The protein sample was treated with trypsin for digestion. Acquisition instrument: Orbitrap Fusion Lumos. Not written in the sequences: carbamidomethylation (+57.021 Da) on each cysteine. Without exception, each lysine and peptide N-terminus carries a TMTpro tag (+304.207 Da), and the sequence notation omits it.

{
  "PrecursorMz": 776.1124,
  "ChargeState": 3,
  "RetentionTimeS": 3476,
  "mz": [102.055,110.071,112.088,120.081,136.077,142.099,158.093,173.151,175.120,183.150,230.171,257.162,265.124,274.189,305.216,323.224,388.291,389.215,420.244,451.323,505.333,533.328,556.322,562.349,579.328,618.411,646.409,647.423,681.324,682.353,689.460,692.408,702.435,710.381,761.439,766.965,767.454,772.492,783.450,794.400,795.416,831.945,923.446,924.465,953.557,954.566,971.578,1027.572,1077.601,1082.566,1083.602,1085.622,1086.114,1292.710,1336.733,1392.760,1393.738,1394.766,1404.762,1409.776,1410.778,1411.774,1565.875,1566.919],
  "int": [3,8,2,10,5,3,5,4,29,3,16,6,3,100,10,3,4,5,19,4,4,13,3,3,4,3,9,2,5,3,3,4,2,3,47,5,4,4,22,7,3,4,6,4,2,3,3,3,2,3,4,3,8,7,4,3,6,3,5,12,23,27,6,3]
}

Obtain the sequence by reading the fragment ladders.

Precursor: m/z 776.1124; charge: 3+; neutral mass: 2325.315 Da.

Stepping through the y ions from the C-terminus, beginning from water plus a proton (19.018):
y1 175.120: +156.102 = R
y2 274.189: +99.069 = V
y3 389.215: +115.026 = D
y5 681.324: +292.109 = a gap consistent with E + Y
y6 794.400: +113.076 = L/I
y7 923.446: +129.046 = E
y? 1565.875: +642.429 = a stretch of undetermined residues
The gap from the last y ion to the whole peptide (MH+) is 760.45, which corresponds to a stretch of undetermined residues

b-ion series, N-terminus onward, starting at 1.007 (a proton):
b1 420.244: +419.237 = D with the terminal +304.21
b2 533.328: +113.084 = L/I
b3 646.409: +113.081 = L/I
b4 761.439: +115.030 = D
b6 971.578: +210.139 = a gap consistent with L/I + P

Between the cleavages of b 971.578 and y 923.446, by the precursor mass: 432.31 = K(+304.21)

Reading, N- to C-terminus: DLLD(210.139 Da)KEL(292.109 Da)DVR (unresolved stretches are given as masses). Each L may be isoleucine.

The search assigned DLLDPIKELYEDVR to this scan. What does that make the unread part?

The gap of 210.139 is PI, calculated 210.137.
The gap of 292.109 is YE, calculated 292.106.
Whole peptide: calculated 2325.308 Da, measured 2325.315.

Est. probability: 0.99
Annotation: y1 (175.120), y2 (274.189), y3 (389.215), y5 (681.324), y6 (794.400), y7 (923.446), y10 (1565.875), y10(2+) (783.450), b1 (420.244), b2 (533.328), b3 (646.409), b4 (761.439), b6 (971.578), b8(2+) (766.965), y1-NH3 (158.093), y2-NH3 (257.162), b6-H2O (953.557), a2 (505.333), a3 (618.411), PIKE internal (772.492), imm. E (102.055), imm. R-NH3 (112.088), imm. Y (136.077), tag ion (305.216)